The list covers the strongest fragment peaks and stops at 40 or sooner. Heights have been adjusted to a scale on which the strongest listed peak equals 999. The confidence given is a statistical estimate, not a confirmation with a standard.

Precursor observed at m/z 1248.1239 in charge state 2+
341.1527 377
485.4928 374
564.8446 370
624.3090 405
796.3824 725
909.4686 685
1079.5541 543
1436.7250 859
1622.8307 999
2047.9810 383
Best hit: SIINEGC(cam)VSVDEIGILTAYDAQK, 90%
Elemental formula: C107H175N27O39S | Calculated monoisotopic mass: 2494.2261 Da
Identified fragments: 796.38 y7, 909.47 y8, 1436.73 y13, 1622.83 y15

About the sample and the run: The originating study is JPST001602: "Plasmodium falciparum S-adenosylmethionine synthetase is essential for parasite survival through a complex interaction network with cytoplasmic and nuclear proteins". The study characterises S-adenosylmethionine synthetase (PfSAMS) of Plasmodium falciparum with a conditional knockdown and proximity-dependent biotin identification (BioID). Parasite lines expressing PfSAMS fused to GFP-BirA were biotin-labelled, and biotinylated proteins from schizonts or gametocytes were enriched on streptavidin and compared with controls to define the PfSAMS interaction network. The sample: organism: Plasmodium falciparum; strain: NF54; extract: streptavidin pull-down of biotinylated proteins; method: nanoLC-MS/MS Orbitrap Exploris 480 DDA positive mode. Protein cleavage by trypsin. Spectra were acquired by HCD fragmentation.